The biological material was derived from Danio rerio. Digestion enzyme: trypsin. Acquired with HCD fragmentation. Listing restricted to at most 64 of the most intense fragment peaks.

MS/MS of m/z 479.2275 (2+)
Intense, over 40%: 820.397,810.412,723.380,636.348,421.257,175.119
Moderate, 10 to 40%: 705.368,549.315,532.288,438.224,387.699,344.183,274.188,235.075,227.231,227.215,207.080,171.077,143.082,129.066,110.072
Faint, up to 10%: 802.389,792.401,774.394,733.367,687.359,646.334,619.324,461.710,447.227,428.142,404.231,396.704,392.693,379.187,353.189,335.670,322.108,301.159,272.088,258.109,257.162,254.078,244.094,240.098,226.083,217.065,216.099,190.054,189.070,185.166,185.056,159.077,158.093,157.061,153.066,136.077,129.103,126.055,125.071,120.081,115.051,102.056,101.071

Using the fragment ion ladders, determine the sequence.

From precursor m/z 479.2275 and charge 2+, the neutral mass comes to 956.440 Da.

y series, C-terminal end first, starting from the mass of water plus a proton (19.018):
y1 175.119: +156.101 = R
y2 274.188: +99.069 = V
y3 421.257: +147.069 = F
y4 549.315: +128.058 = Q
y5 636.348: +87.033 = S
y6 723.380: +87.032 = S
y7 810.412: +87.032 = S
Going from the last y ion to the whole peptide (MH+): 147.04 = M(+15.99)

Take a proton (1.007) as the start and read the b series from the N-terminus:
b2 235.075: +234.068 = possibly C + M, or M(+15.99) + S (order not shown)
b3 322.108: +87.033 = S

Spectrum assigned to M[Oxidation]SSSQFVR (calc. 956.439 Da).

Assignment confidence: near certain
Interpreted peaks:
  175.119 y1
  274.188 y2
  421.257 y3
  549.315 y4
  636.348 y5
  723.380 y6
  810.412 y7
  235.075 b2
  322.108 b3
  158.093 y1-NH3
  257.162 y2-NH3
  404.231 y3-NH3
  532.288 y4-NH3
  619.324 y5-NH3
  705.368 y6-H2O
  353.189 y6-H2O 2+
  792.401 y7-H2O
  396.704 y7-H2O 2+
  171.077 b2-CH4SO
  217.065 b2-H2O
  258.109 b3-CH4SO
  207.080 a2
  447.227 parent-CH4SO 2+
  216.099 int. SQ
  101.071 imm(Q)
  120.081 imm(F)